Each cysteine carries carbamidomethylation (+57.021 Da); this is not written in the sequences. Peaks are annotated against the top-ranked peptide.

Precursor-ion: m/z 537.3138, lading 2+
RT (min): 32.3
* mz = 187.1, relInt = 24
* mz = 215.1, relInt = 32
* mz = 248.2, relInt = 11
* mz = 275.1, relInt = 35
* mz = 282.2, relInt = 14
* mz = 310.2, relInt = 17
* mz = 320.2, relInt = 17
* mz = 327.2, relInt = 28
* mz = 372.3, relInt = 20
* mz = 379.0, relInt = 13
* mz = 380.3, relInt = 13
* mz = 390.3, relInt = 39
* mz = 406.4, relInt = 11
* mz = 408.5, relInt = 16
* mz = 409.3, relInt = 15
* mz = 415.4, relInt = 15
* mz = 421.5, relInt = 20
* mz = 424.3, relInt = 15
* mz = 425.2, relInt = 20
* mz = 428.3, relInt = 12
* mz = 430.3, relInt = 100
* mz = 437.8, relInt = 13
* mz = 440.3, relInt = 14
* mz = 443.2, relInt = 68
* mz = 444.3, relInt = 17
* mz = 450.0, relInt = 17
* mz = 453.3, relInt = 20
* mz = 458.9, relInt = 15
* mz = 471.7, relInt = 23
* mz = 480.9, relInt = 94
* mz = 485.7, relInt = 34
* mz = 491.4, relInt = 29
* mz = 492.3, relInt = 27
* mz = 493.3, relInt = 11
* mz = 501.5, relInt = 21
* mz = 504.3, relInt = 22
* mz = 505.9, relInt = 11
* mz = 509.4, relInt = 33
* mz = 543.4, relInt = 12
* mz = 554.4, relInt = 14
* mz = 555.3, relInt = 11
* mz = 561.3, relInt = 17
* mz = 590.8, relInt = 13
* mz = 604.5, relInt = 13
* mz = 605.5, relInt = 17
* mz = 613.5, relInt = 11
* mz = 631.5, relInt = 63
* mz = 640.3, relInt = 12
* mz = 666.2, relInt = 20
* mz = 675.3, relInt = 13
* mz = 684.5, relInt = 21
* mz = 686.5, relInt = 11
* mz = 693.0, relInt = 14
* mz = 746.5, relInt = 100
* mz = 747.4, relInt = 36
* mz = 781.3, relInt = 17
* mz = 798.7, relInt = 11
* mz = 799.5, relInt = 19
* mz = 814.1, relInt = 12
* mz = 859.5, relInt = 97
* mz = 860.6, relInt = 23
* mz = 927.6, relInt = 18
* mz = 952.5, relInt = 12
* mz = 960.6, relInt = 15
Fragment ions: 275.1 is y2 | 390.3 is y3 | 631.5 is y5 | 746.5 is y6 | 859.5 is y7 | 430.3 is y7^2 | 960.6 is y8 | 480.9 is y8^2 | 215.1 is b2 | 443.2 is b4 | 684.5 is b6 | 799.5 is b7 | 927.6 is b8 | 372.3 is y3-H2O | 310.2 is b3-H2O | 425.2 is b4-H2O | 187.1 is a2 | 444.3 is b4 13C | 747.4 is y6 13C | 860.6 is y7 13C
Assignment: LTLDIQN[Deamidated]KK - 98%
Modifications: deamidation on N7 | Calculated mass: 1072.6128 Da | Precursor error: +0.2 ppm | Matched intensity: 54% | Bonds covered: 7 of 8 | Protein: Apolipoprotein B-100 (APOB, P04114) | Taxon: Homo sapiens | Measured neutral mass: 1072.613 Da | Order not shown by the fragments: I5-Q6

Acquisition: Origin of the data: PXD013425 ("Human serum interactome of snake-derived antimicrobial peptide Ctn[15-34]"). Sampled organism(s): Homo sapiens. Proteins were digested with trypsin. The instrument in this experiment was LTQ Orbitrap Velos; ions were fragmented by CID. Fragments were measured at unit resolution, so match them within 0.5 m/z.